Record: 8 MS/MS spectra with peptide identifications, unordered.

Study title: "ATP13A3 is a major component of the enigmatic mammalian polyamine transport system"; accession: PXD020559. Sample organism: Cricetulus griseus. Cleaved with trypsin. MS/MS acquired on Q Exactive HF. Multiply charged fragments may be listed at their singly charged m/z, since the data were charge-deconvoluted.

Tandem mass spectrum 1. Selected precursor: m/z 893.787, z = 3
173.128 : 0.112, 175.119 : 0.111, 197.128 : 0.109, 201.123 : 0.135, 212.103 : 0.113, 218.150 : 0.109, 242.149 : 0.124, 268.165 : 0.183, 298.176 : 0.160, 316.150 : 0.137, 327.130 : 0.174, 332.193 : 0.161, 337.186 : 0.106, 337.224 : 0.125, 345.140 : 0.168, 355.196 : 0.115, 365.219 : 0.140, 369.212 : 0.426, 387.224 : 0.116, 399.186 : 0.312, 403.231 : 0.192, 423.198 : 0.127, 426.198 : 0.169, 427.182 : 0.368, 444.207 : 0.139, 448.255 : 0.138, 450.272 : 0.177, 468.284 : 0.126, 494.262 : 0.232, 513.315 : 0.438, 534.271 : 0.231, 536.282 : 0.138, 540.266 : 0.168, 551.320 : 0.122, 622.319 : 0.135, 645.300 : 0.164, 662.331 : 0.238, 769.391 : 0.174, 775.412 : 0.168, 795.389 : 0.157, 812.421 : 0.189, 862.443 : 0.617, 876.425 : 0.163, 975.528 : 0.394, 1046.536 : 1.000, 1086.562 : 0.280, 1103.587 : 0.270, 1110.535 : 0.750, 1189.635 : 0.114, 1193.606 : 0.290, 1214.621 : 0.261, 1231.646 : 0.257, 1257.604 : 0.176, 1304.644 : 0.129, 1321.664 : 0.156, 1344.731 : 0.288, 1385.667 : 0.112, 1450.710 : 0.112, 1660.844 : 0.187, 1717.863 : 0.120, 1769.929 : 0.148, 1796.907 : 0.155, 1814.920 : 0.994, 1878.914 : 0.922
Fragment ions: 175.119 = y1 | 513.315 = y4 | 876.425 = y7 | 1110.535 = y9 | 1257.604 = y10 | 1385.667 = y11 | 1878.914 = y16 | 387.224 = b4 | 1046.536 = y9-CH4SO | 1193.606 = y10-CH4SO | 1321.664 = y11-CH4SO | 1450.710 = y12-CH4SO | 1660.844 = y14-CH4SO | 1717.863 = y15-CH4SO | 1814.920 = y16-CH4SO | 268.165 = b3-H2O | 369.212 = b4-H2O | 468.284 = b5-H2O | 316.150 = internal SLD | 365.219 = internal PGPL | 494.262 = internal PGPLE | 622.319 = internal PGPLEQ
ID: ATLTVSLDPGPLEQFPHSM(+15.99)EPQLR
Probability: 0.90
Other candidates: none in contention

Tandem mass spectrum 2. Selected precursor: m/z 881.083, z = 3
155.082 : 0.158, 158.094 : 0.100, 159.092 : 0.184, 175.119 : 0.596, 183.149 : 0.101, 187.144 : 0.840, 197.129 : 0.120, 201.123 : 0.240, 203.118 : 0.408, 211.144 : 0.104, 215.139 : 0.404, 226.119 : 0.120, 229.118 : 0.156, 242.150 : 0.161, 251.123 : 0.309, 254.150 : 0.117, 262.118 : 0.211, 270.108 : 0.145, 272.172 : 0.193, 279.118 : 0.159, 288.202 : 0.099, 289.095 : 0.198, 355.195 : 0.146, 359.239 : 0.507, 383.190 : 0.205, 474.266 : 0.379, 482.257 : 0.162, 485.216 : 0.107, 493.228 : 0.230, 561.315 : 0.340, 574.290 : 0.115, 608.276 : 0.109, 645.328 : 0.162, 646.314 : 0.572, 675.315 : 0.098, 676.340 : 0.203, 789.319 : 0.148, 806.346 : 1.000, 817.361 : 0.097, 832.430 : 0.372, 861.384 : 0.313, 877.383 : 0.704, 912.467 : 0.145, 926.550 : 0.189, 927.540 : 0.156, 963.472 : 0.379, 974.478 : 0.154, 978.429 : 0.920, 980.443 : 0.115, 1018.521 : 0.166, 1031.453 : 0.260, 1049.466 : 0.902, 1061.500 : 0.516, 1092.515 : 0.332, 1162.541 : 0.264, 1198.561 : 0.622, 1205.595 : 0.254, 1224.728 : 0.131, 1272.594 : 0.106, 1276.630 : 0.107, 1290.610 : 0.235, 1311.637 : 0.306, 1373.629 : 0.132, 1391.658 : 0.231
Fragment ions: 175.119 = y1 | 288.202 = y2 | 359.239 = y3 | 474.266 = y4 | 646.314 = y6 | 806.346 = y7 | 877.383 = y8 | 978.429 = y9 | 1049.466 = y10 | 1162.541 = y11 | 1290.610 = y13 | 1391.658 = y14 | 215.139 = b2 | 493.228 = b4 | 158.094 = y1-NH3 | 789.319 = y7-NH3 | 1031.453 = y10-H2O | 1272.594 = y13-H2O | 197.129 = b2-H2O | 574.290 = b5-H2O | 645.328 = b6-H2O | 187.144 = a2 | 242.150 = internal QL | 289.095 = internal C(+57.02)Q | 159.092 = W immonium
ID: TIYDVAWC(+57.02)QLTGALATAC(+57.02)GDDAIR
Probability: 0.99
Other candidates: none in contention

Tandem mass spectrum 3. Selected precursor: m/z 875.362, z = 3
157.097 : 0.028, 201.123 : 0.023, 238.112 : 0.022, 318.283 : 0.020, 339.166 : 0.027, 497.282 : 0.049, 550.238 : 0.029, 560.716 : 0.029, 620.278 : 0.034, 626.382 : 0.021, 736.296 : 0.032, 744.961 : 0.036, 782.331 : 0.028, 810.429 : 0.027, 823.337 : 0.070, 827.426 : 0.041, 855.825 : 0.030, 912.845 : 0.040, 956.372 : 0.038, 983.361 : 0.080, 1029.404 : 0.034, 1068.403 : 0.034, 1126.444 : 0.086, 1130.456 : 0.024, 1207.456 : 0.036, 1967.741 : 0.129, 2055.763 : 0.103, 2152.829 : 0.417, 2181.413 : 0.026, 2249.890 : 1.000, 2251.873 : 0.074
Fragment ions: 550.238 = y4 | 736.296 = y6 | 823.337 = y7 | 983.361 = y8 | 560.716 = y9++ | 1207.456 = y10 | 855.825 = y17++ | 912.845 = y19++ | 956.372 = y20++ | 2055.763 = y22 | 2152.829 = y23 | 2249.890 = y24 | 201.123 = b2 | 1068.403 = y23-NH3++ | 339.166 = internal PPSG
ID: LSSSPPSGSGGGGGASSSSHC(+57.02)SGESQC(+57.02)R
Probability: 0.90
Other candidates: none in contention

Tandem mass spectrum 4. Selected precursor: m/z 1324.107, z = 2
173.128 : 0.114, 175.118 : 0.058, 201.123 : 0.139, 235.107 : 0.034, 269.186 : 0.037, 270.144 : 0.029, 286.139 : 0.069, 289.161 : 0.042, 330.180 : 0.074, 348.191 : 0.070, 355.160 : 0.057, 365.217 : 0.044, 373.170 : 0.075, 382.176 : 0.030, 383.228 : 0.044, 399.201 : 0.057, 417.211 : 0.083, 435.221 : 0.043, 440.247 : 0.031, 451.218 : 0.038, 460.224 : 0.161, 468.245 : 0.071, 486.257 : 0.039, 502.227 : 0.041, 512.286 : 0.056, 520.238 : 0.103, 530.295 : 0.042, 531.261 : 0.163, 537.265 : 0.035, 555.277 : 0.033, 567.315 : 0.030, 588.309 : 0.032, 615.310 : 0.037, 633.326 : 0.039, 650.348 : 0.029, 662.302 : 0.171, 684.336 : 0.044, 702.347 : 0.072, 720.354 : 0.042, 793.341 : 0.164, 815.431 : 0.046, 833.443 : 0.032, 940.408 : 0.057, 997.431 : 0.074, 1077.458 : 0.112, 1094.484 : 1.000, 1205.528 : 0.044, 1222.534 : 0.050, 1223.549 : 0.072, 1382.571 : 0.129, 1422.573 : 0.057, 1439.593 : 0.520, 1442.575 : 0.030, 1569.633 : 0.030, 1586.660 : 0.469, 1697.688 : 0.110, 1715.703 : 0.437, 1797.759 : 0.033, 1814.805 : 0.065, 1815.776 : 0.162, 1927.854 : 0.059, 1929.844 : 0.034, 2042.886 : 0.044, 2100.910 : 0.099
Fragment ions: 175.118 = y1 | 289.161 = y2 | 460.224 = y4 | 531.261 = y5 | 662.302 = y6 | 793.341 = y7 | 940.408 = y8 | 997.431 = y9 | 1094.484 = y10 | 1222.534 = y11 | 1382.571 = y12 | 1439.593 = y13 | 1586.660 = y14 | 1715.703 = y15 | 1927.854 = y17 | 2042.886 = y18 | 201.123 = b2 | 348.191 = b3 | 435.221 = b4 | 720.354 = b7 | 833.443 = b8 | 1077.458 = y10-NH3 | 1422.573 = y13-NH3 | 1569.633 = y14-NH3 | 1697.688 = y15-H2O | 1797.759 = y16-NH3 | 330.180 = b3-H2O | 417.211 = b4-H2O | 530.295 = b5-H2O | 702.347 = b7-H2O | 815.431 = b8-H2O | 173.128 = a2 | 235.107 = internal FS | 286.139 = internal LGD | 373.170 = internal SLGD
ID: SLFSLGDIVEFGC(+57.02)QPGFMMAGNNR
Probability: 0.99
Other candidates: none in contention

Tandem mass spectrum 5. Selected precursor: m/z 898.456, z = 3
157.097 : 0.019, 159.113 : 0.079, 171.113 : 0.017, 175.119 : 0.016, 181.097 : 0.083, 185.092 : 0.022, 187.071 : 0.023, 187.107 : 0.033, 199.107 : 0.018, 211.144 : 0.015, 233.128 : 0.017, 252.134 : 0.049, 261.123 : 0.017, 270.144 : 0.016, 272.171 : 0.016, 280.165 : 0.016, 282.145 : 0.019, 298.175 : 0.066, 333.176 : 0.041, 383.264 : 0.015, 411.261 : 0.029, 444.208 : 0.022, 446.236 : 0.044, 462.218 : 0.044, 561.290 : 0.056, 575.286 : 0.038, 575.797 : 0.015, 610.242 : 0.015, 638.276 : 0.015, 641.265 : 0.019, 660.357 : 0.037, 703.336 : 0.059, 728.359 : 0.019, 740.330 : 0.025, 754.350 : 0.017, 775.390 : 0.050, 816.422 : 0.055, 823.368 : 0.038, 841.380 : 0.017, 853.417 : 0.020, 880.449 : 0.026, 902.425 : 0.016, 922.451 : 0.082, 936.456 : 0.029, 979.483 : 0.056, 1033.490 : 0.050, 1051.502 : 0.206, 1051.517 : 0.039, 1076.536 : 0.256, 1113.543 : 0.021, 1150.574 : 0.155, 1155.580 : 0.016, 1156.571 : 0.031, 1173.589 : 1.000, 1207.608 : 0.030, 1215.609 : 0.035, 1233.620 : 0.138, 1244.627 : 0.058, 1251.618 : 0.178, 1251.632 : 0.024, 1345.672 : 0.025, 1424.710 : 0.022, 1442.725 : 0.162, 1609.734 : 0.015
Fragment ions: 175.119 = y1 | 272.171 = y2 | 446.236 = y4 | 703.336 = y6 | 816.422 = y7 | 979.483 = y8 | 1076.536 = y9 | 1173.589 = y10 | 1244.627 = y11 | 1345.672 = y12 | 1442.725 = y13 | 185.092 = b2 | 298.175 = b3 | 411.261 = b4 | 880.449 = b9 | 1051.517 = b11 | 1150.574 = b12 | 575.797 = b12++ | 1251.632 = b13 | 1155.580 = y10-H2O | 1156.571 = y10-NH3 | 1424.710 = y13-H2O | 280.165 = b3-H2O | 1233.620 = b13-H2O | 1251.618 = b25-NH3++ | 157.097 = a2 | 383.264 = a4 | 171.113 = internal TP-CO | 181.097 = internal TP-H2O | 199.107 = internal TP | 211.144 = internal PL | 233.128 = internal PY-CO | 252.134 = internal PTA-H2O | 261.123 = internal PY | 270.144 = internal PTA | 728.359 = internal PPYLQE
ID: SPLLSASHSGNVTPTAPPYLQESSPR
Probability: 0.99
Other candidates: none in contention

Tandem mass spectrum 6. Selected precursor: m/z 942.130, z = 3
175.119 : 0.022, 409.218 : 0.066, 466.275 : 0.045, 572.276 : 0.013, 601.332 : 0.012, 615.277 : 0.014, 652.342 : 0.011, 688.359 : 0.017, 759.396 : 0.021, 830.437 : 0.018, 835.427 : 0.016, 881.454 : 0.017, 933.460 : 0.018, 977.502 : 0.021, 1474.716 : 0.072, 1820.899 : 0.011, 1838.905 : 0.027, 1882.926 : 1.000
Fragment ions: 175.119 = y1 | 601.332 = y5 | 688.359 = y6 | 759.396 = y7 | 830.437 = y8 | 977.502 = y9 | 933.460 = b9
ID: TAGSVC(+57.02)LLMQVSMPC(+57.02)VLFAASPSELR
Probability: 0.90
Other candidates: none in contention

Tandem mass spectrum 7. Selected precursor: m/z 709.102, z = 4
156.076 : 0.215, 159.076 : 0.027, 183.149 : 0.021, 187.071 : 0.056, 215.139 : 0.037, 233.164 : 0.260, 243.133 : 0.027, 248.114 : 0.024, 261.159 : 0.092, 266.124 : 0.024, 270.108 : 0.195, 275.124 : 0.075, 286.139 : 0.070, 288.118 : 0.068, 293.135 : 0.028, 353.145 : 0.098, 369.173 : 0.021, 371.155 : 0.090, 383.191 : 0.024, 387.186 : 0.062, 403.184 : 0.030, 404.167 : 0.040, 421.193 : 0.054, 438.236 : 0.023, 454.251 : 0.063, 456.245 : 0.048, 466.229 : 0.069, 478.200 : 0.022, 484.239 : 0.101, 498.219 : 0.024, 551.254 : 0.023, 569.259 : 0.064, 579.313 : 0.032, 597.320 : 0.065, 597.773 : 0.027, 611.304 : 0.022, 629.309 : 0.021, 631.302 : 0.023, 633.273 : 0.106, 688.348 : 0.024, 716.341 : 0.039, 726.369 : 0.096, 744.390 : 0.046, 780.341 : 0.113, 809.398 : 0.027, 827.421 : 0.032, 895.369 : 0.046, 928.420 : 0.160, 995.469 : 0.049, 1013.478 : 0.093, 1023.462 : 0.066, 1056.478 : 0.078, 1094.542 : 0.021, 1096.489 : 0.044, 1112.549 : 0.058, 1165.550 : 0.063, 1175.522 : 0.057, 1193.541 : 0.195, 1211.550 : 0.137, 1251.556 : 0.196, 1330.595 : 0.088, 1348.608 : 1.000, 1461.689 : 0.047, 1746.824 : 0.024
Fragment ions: 156.076 = y1 | 293.135 = y2 | 421.193 = y3 | 633.273 = y5 | 780.341 = y6 | 895.369 = y7 | 1023.462 = y8 | 1251.556 = y10 | 1348.608 = y11 | 1461.689 = y12 | 1746.824 = y15 | 261.159 = b2 | 631.302 = b6 | 744.390 = b7 | 275.124 = y2-H2O | 403.184 = y3-H2O | 404.167 = y3-NH3 | 1330.595 = y11-H2O | 233.164 = a2 | 159.076 = internal TG | 187.071 = internal GE | 215.139 = internal TI | 243.133 = internal LE | 266.124 = internal QH | 270.108 = internal PGD | 286.139 = internal GEV | 288.118 = internal ETG | 371.155 = internal PGDT | 387.186 = internal GDTI | 478.200 = internal PDQH | 484.239 = internal PGDTI | 597.320 = internal PGDTIL | 716.341 = internal PPMKDF
ID: IFPGDTILETGEVIPPMKDFPDQHH
Probability: 0.99
Other candidates: none in contention

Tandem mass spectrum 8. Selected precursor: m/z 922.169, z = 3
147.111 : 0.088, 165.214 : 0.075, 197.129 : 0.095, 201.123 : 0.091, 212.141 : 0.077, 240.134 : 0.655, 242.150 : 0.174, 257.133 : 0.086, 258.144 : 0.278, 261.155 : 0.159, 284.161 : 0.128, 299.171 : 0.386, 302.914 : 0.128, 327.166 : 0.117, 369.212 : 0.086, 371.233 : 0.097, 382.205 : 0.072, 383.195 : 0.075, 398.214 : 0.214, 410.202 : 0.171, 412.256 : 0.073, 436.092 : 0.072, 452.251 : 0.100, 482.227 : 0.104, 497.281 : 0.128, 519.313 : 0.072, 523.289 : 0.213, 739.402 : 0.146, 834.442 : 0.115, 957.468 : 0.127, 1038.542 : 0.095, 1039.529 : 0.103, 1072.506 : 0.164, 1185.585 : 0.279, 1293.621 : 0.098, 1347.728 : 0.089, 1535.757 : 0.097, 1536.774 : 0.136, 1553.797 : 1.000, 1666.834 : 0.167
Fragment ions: 147.111 = y1 | 261.155 = y2 | 398.214 = y3 | 497.281 = y4 | 739.402 = y6 | 1072.506 = y9 | 1185.585 = y10 | 1553.797 = y14 | 258.144 = b3 | 1536.774 = y14-NH3 | 1038.542 = y19-NH3++ | 240.134 = b3-H2O | 201.123 = internal LS | 242.150 = internal LQ | 299.171 = internal LQG | 369.212 = internal LPSA | 412.256 = internal LQGL
ID: ASVLSTLQGLQLPSALLDSMLEVHNK
Probability: 0.90
Other candidates: none in contention